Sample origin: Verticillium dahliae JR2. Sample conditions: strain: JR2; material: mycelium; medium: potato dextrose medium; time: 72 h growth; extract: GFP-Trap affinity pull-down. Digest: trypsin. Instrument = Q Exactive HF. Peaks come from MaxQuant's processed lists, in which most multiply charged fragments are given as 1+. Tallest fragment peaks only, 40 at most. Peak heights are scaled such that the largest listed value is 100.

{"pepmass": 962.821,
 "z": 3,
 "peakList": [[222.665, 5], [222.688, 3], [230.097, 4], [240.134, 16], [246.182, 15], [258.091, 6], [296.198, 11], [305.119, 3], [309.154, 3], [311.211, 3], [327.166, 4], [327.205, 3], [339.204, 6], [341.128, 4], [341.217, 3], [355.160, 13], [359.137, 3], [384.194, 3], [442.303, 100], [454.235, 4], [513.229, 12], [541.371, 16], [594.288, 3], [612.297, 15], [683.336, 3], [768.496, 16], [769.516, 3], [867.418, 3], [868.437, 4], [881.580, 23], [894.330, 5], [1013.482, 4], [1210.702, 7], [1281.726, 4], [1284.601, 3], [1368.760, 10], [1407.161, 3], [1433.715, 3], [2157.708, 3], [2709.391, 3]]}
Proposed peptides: {"DASPAAVATTGAPC(+57.02)TFSADDVINIVPVVK": 0.90}
Formula: C126H204N32O43S | Matched intensity: 82% | Backbone bonds with an ion: 12 of 28 | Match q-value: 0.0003 | Source protein: Clustered mitochondria protein homolog (CLU1, A0A444RVN0) | Position in protein: 920-948 | Protein's organism: Verticillium dahliae | Residues the ladder does not order: D1-A6, T9-A12, P13-F16, D19-V21, N23-I24, P26-V27, V28-K29
Matched peaks: 230.097 = int PC(+57.02)-CO, 240.134 = int PAA, 246.182 = y2+, 258.091 = int PC(+57.02), 296.198 = int VPV, 327.166 = int ASPA, 327.205 = int VIN, 339.204 = int PAAV, 341.128 = int PC(+57.02)T-H2O, 341.217 = int INI, 359.137 = int PC(+57.02)T, 442.303 = y4+, 513.229 = b6+, 541.371 = y5+, 594.288 = b7-H2O+, 612.297 = b7+, 683.336 = b8+, 768.496 = y7+, 867.418 = b10-H2O+, 881.580 = y8+, 1013.482 = b12+, 1210.702 = y11+, 1281.726 = y12+, 1368.760 = y13+